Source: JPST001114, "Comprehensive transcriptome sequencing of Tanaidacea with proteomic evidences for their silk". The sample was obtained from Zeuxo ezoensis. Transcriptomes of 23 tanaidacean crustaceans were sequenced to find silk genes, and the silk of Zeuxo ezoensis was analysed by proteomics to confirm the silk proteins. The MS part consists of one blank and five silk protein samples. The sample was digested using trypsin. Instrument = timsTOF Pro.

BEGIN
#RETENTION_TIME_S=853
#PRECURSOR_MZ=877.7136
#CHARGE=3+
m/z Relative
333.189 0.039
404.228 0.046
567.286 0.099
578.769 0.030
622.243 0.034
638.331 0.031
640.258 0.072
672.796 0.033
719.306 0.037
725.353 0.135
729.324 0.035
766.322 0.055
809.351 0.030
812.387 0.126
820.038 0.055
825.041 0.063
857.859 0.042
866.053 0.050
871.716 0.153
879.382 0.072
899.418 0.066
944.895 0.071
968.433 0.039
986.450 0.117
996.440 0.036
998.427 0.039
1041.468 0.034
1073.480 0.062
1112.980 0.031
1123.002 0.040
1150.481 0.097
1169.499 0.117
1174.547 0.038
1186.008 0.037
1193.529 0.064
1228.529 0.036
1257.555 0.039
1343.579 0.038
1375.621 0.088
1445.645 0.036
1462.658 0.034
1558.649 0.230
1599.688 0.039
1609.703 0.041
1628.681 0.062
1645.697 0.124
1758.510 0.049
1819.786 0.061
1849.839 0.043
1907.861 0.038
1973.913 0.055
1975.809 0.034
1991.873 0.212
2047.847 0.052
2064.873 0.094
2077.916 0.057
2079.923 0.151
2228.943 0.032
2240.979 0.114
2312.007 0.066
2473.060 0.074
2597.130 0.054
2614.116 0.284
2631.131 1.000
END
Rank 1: SASGSYSGSRTGASSNTSSSSSAYAASR (moderate, 75%)
Explained peaks: 333.189 y3, 404.228 y4, 567.286 y5, 638.331 y6, 725.353 y7, 812.387 y8, 899.418 y9, 986.450 y10, 1073.480 y11, 1174.547 y12, 1375.621 y14, 1462.658 y15, 1991.873 y21, 996.440 y21²⁺, 1193.529 y25²⁺, 2473.060 y26, 640.258 b7, 1041.468 b11, 1169.499 b13, 1343.579 b15, 729.324 b16²⁺, 1558.649 b17, 1645.697 b18, 1819.786 b20, 2064.873 b23, 968.433 y10-H2O, 578.769 y12-H2O²⁺, 1973.913 y21-H2O, 1112.980 y23-NH3²⁺, 2312.007 y24-NH3, 1228.529 y26-NH3²⁺, 622.243 b7-H2O, 1628.681 b18-NH3, 857.859 b19-H2O²⁺, 944.895 b21-H2O²⁺, 1975.809 b22-H2O, 2047.847 b23-NH3, 871.716 p-H2O³⁺, 2631.131 p